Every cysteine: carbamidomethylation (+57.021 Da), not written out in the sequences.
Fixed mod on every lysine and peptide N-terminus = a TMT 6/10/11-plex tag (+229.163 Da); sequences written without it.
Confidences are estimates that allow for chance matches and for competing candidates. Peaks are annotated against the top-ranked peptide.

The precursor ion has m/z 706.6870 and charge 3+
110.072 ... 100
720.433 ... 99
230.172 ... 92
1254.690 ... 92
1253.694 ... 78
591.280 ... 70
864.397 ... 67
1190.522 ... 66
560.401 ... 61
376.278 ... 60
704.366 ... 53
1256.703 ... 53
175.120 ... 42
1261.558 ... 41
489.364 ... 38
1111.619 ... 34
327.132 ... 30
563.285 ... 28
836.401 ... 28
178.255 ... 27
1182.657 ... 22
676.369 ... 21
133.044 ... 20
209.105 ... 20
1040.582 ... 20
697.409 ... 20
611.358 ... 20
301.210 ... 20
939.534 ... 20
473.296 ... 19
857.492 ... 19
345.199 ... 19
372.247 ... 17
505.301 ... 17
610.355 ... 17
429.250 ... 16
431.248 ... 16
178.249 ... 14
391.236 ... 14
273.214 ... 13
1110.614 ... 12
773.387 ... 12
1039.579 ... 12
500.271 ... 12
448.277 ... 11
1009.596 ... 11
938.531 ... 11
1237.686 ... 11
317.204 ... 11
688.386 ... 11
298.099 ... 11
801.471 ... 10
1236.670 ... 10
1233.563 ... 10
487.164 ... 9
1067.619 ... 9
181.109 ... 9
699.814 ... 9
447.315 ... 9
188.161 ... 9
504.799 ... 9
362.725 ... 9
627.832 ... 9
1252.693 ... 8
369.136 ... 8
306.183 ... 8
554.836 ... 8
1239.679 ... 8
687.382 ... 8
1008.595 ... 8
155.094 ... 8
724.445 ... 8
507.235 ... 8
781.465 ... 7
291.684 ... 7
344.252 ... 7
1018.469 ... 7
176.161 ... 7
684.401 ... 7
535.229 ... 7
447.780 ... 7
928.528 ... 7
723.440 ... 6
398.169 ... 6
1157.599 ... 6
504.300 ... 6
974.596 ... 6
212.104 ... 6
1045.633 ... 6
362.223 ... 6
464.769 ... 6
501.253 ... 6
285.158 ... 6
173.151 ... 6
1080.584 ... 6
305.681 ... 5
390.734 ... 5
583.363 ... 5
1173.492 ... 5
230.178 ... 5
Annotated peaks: y1 +K at 376.278, y2 +L at 489.364, y3 +A at 560.401, y4 +C at 720.433, y5 +H at 857.492, y5++ at 429.250, y6 +A at 928.528, y6++ at 464.769, y9 +GGD at 1157.599, y10++ +P at 627.832, b1 +S at 317.204, b2 +N at 431.248, b3 +C at 591.280, b4 +I at 704.366, b5 +C at 864.397, b7 +PG at 1018.469, b9 +GD at 1190.522, b10 +A at 1261.558, b11++ +H at 699.814, b9-NH3 at 1173.492, a3 at 563.285, a4 at 676.369, a5 at 836.401, a10 at 1233.563, internal-PGG at 212.104, internal-PGGD at 327.132, internal-AHC at 369.136, internal-PGGDA at 398.169, internal-PGGDAH at 535.229, H immonium at 110.072, C(cam) immonium at 133.044, tag ion at 230.172
Ranked matches:
1) SNCICPGGDAHCALK (very high, 99%)
Elemental formula: C81[13C]8H146N24[15N]2O27S3
Mass error: +8.0 ppm
Matched intensity: 51%
Cleavages seen: 13 of 14
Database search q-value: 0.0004
Protein match: UBA/THIF-type NAD/FAD binding protein (Dhaf_1368, B8G2A6)
Protein positions: 207-221
Protein's organism: Desulfitobacterium hafniense
Precursor neutral mass: 2117.039 Da
Likely also present: AATHLGINVER, charge 2, m/z 705.41; its peaks: y1 at 175.120, b2 at 372.247, b3 at 473.296, b4 at 610.355, y6 at 687.382, b5 at 723.440

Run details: Species of origin: Desulfitobacterium hafniense DCB-2. Conditions of this sample: strain: DCB-2; material: cells; extract: OFF-Gel peptide fraction; fraction: 09. Protein digestion was performed with trypsin. Spectra were recorded on Orbitrap Fusion Lumos using HCD fragmentation.